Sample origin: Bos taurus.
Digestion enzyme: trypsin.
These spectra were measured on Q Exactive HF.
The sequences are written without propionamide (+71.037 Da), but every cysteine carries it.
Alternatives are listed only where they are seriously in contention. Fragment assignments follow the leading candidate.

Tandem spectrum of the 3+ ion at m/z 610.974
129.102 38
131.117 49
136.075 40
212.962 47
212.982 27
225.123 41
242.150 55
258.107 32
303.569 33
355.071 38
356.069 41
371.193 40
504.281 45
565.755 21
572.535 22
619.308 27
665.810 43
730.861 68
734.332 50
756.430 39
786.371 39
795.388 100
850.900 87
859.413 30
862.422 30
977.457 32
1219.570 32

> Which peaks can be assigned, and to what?
225.123 b_2-17 | 242.150 b_2 | 258.107 int. QE | 371.193 b_3 | 504.281 y_4 | 619.308 y_5 | 665.810 y_11-17^2 | 730.861 y_12^2 | 734.332 y_6 | 786.371 y_13-18^2 | 795.388 y_13^2 | 850.900 y_14-17^2 | 859.413 y_14^2 | 862.422 y_7 | 977.457 y_8 | 1219.570 y_10

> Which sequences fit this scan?
1. IQEIQELDKDDESLR (confidence 0.99)

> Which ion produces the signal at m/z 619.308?
That peak, m/z 619.308, is y_5: the last 5 residues (DESLR), charge 1+.

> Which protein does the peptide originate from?
Rho GDP-dissociation inhibitor 1 (ARHGDIA, P19803), residues 35 to 49; the same sequence is also encoded elsewhere (other genes: 1).

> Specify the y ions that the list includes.
y4, y5, y6, y7, y8, y10, y12, y13 and y14.